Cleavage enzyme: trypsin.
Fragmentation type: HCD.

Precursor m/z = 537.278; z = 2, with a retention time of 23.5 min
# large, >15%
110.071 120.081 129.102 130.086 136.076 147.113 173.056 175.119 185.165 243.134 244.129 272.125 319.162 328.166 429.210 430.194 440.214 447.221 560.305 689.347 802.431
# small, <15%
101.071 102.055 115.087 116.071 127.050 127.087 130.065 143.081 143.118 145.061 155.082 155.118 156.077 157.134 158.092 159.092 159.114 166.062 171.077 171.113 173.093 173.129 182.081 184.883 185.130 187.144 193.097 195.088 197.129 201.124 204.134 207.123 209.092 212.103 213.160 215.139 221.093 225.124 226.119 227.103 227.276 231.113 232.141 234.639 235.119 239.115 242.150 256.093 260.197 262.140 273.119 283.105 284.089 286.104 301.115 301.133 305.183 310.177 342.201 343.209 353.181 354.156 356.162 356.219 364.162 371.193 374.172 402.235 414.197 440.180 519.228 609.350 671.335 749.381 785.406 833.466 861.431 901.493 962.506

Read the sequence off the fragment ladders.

The precursor, m/z 537.278 with charge state 2+, has neutral mass 1072.541 Da.

For the y series, read from the C-terminus and start from water plus a proton (19.018):
y1 147.113: +128.095 = K
y2 262.140: +115.027 = D
y3 319.162: +57.022 = G
y4 447.221: +128.059 = Q
y5 560.305: +113.084 = L/I
y6 689.347: +129.042 = E
y7 802.431: +113.084 = L/I
y8 901.493: +99.062 = V
End of the y ladder to MH+: 172.06 = maybe D + G; order not shown

b series, N-terminal residue first, counted from a proton (1.007):
b2 173.056: +172.049 = maybe D + G; order not shown
b3 272.125: +99.069 = V

These singly charged ions give only part of the sequence: [gap 172.049]VLELQGDK. Leu and Ile weigh the same, so both are written L.

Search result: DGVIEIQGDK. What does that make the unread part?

172.049: DG, 172.048 by calculation
Its calculated mass is 1072.540 Da, and the precursor gives 1072.541.

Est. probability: 99%
Marked peaks:
y7: 802.431
y6: 689.347
b3: 272.125
y5: 560.305
y1-H2O: 129.102
y3: 319.162
y4: 447.221
y1: 147.113
b2: 173.056
internal-IE: 243.134
y4-NH3: 430.194
a3: 244.129
y1-NH3: 130.086
y4-H2O: 429.210
internal-VI-CO: 185.165
internal-IE-CO: 215.139
y6-H2O: 671.335
imm. Q: 101.071
internal-IQ: 242.150
a2: 145.061
internal-QGD: 301.115
y2: 262.140
internal-IEI: 356.219
imm. E: 102.055
internal-EIQ-H2O: 353.181
internal-IQGD: 414.197
internal-IE-H2O: 225.124
y8: 901.493
y7-NH3: 785.406
internal-EIQ: 371.193
internal-VI: 213.160
internal-VIE: 342.201